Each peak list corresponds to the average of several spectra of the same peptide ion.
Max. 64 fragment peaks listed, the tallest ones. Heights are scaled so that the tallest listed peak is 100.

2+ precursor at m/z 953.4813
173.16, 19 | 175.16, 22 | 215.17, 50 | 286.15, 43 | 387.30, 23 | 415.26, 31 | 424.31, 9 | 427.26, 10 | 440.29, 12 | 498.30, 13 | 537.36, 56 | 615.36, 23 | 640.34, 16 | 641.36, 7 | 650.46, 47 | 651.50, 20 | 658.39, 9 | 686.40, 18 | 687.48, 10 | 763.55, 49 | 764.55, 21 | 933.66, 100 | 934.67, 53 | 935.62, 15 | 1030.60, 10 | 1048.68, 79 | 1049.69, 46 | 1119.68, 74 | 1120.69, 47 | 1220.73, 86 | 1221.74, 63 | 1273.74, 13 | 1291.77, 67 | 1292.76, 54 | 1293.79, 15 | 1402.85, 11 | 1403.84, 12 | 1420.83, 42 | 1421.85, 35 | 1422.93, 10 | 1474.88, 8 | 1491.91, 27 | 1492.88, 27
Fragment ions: y_8 (933.66); y_11 (1220.73); y_9 (1048.68); y_10 (1119.68); y_12 (1291.77); y_11 isotope (1221.74); y_4 (537.36); y_12 isotope (1292.76); y_8 isotope (934.67); b_2 (215.17); y_6 (763.55); y_5 (650.46); y_10 isotope (1120.69); y_9 isotope (1049.69); b_3 (286.15); y_13 (1420.83); y_13 isotope (1421.85); b_4 (415.26); y_14 isotope (1492.88); y_14 (1491.91); b_6 (615.36); a_4 (387.30); y_1 (175.16); y_6 isotope (764.55); y_5 isotope (651.50); b_7 (686.40); y_12-18 (1273.74); y_13-17 (1403.84); y_13-18 (1402.85); b_7 isotope (687.48); b_11 or y_9-18 (1030.60); a_7 (658.39); y_14-17 (1474.88)
Candidate peptides:
* DVAEAEATADGLLLNTFR, 99%
Modified residues: none
Molecular formula: C82H132N22O30
Monoisotopic mass: 1904.9480 Da

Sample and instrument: Sample species: Zea mays. Ions fragmented via HCD. Low-resolution MS/MS; allow 0.5 m/z on fragment masses.